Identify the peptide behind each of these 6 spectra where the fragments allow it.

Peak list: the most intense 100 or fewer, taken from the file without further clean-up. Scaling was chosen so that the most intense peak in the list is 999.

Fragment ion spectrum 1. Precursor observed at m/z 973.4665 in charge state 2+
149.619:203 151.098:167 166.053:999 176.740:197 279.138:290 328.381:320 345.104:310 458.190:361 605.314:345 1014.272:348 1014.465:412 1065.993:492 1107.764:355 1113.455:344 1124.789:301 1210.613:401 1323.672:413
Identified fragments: -
Leading candidate: unknown
Observed mass: 1944.918 Da

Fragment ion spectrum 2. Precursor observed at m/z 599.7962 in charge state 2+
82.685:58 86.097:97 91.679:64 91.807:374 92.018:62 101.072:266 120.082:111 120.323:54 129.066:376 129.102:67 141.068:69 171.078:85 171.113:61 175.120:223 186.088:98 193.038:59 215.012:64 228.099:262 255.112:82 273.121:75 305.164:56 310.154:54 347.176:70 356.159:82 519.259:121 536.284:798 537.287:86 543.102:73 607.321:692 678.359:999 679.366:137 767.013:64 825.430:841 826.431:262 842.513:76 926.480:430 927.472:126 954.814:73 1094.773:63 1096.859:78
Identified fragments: -
Leading candidate: no peptide assigned
Observed mass: 1197.578 Da

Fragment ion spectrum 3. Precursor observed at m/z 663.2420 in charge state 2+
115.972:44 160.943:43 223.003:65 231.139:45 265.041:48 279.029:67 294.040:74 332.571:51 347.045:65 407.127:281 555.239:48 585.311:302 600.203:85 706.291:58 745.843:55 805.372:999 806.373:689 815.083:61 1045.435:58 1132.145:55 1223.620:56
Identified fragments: -
Leading candidate: unassigned
Observed mass: 1324.469 Da

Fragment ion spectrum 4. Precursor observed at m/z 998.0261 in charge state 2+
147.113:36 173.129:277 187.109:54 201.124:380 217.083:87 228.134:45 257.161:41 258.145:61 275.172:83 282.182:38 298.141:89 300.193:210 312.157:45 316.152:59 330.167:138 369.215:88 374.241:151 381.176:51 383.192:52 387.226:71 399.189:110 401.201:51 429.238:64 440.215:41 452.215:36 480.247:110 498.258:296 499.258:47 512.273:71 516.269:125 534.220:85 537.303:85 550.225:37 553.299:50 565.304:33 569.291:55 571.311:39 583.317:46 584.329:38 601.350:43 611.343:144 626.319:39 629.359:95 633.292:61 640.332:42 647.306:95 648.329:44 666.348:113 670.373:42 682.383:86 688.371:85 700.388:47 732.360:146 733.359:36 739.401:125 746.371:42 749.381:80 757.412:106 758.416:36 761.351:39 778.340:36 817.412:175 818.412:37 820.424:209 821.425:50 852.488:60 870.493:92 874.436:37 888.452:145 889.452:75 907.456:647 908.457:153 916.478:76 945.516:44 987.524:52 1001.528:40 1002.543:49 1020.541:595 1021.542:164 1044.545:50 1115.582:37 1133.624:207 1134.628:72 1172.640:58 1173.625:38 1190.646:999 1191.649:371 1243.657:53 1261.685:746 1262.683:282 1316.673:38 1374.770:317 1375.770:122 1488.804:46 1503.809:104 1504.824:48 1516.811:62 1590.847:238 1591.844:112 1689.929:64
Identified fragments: -
Leading candidate: no peptide assigned
Observed mass: 1994.038 Da

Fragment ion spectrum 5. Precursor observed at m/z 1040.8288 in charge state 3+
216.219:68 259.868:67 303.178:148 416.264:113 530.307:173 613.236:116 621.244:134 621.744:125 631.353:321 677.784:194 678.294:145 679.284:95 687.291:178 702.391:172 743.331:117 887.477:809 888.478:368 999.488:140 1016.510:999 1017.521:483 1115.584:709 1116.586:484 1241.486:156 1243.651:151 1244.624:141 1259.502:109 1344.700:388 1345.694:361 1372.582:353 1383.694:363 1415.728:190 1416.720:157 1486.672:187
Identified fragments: -
Leading candidate: no peptide assigned
Observed mass: 3119.465 Da

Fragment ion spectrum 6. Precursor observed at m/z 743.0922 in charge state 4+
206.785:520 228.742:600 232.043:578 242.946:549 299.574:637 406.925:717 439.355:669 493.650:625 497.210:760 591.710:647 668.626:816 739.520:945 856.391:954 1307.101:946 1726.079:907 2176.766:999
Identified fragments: -
Leading candidate: no peptide assigned
Observed mass: 2968.340 Da

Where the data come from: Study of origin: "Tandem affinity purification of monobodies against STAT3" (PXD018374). The sample analysed here came from Homo sapiens. Instrument of acquisition: Q Exactive.